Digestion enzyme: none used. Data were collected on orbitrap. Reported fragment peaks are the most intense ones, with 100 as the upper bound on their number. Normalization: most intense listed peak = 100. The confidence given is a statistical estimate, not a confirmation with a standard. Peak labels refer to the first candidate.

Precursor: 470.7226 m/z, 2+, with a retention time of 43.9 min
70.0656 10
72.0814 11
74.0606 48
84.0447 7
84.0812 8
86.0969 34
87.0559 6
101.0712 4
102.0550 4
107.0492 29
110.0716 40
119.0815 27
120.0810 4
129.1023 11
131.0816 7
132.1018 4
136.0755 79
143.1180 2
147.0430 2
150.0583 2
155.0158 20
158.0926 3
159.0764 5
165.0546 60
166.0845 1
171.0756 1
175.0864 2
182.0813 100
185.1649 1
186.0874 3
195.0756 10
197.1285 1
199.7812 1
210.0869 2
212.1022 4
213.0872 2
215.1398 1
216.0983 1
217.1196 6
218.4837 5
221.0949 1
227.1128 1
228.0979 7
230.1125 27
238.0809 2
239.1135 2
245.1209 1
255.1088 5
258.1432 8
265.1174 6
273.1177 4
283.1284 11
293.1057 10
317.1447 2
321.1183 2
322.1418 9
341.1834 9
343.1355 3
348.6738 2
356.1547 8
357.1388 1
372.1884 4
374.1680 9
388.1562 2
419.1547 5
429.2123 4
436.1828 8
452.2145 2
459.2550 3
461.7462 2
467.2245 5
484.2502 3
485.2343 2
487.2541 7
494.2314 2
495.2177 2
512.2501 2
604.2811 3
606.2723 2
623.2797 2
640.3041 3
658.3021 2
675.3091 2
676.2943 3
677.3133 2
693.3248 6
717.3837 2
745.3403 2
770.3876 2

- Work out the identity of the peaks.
  182.08 y1
136.08 Y immonium
74.06 a1
86.10 L/I immonium
230.11 b2
283.13 y2
374.17 b4
322.14 y3-H2O
436.18 y4-H2O
258.14 SGI internal
356.15 b4-H2O
487.25 b5
84.04 Q-NH3 immonium
131.08 GT-CO internal
265.12 y2-H2O
693.32 y7-H2O
87.06 N immonium
255.11 QSG-H2O internal
159.08 GT internal
273.12 QSG internal
212.10 b2-H2O
101.07 Q immonium
372.19 SGIN internal
640.30 b7-H2O
459.26 a5
317.14 b3
213.09 b2-NH3
357.14 b4-NH3
216.10 QS internal

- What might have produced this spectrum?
  1. TQSGINGTY: 99%

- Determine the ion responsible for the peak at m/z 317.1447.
  That's b3 at m/z 317.1447, in other words the first 3 residues (TQS), charge 1+.